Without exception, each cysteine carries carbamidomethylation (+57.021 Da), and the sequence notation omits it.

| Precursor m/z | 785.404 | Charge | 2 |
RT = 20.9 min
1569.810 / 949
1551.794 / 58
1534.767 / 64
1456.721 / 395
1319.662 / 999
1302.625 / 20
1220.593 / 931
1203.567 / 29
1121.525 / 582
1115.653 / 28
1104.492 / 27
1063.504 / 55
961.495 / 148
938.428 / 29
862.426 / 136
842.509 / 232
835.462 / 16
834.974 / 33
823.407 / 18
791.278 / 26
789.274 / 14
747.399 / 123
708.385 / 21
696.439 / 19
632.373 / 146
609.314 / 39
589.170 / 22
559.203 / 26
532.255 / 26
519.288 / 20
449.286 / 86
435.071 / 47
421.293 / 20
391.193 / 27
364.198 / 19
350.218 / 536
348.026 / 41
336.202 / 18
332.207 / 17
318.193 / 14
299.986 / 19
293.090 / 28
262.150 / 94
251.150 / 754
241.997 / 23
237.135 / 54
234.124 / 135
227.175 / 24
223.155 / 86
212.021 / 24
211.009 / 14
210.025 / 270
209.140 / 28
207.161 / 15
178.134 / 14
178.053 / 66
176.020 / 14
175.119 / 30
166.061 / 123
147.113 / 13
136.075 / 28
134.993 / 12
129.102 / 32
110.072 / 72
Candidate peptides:
1. LHVVCVDDLKESR 0.99
Modifications: only the fixed ones; Monoisotopic mass: 1568.7981 Da; Share of listed intensity explained: 80%; From protein: Cyst specific protein CSP 21, putative (ACA1_075240, L8HFK9); Species: Acanthamoeba castellanii
Annotation: {"imm(H)": 110.07, "y1": 175.12, "int. HV-CO": 209.14, "a2": 223.16, "int. HV": 237.14, "b2": 251.15, "y2": 262.15, "b3-H2O": 332.21, "int. HVV": 336.20, "b3": 350.22, "y3": 391.19, "a4": 421.29, "b4": 449.29, "y4": 519.29, "b5": 609.31, "y5": 632.37, "b6": 708.39, "y6": 747.40, "b7": 823.41, "y7": 862.43, "y8": 961.50, "y9-NH3": 1104.49, "y9": 1121.53, "y10-NH3": 1203.57, "y10": 1220.59, "y11-NH3": 1302.63, "y11": 1319.66, "y12": 1456.72, "parent": 1569.81}

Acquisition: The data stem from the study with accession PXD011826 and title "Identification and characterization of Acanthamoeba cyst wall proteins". Source organism: Acanthamoeba castellanii str. Neff. The sample: strain: Neff; material: purified mature cyst walls. Cleavage enzyme: trypsin.